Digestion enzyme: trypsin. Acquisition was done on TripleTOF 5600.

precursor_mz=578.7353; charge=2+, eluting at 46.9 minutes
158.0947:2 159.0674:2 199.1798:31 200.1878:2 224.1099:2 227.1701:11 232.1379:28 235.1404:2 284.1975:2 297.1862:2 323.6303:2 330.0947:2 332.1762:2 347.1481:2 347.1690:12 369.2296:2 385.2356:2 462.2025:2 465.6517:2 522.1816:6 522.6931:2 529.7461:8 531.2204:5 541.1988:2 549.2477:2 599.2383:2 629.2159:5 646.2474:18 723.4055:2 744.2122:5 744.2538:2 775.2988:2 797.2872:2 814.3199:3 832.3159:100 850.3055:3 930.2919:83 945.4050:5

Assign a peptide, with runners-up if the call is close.
LLGEDS[Phospho]DDGR (0.99)

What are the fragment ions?
y(2)+ = 232.1379; y(3)+ = 347.1690; y(4)+ = 462.2025; y(6)+ = 744.2122; y(8)+ = 930.2919; y(8)++ = 465.6517; y(9)++ = 522.1816; b(3)+ = 284.1975; y(1)-NH3+ = 158.0947; y(5)-H3PO4+ = 531.2204; y(6)-H3PO4+ = 646.2474; y(6)-H3PO4++ = 323.6303; y(7)-H3PO4+ = 775.2988; y(8)-H3PO4+ = 832.3159; y(9)-H3PO4+ = 945.4050; a(2)+ = 199.1798; prec-H3PO4++ = 529.7461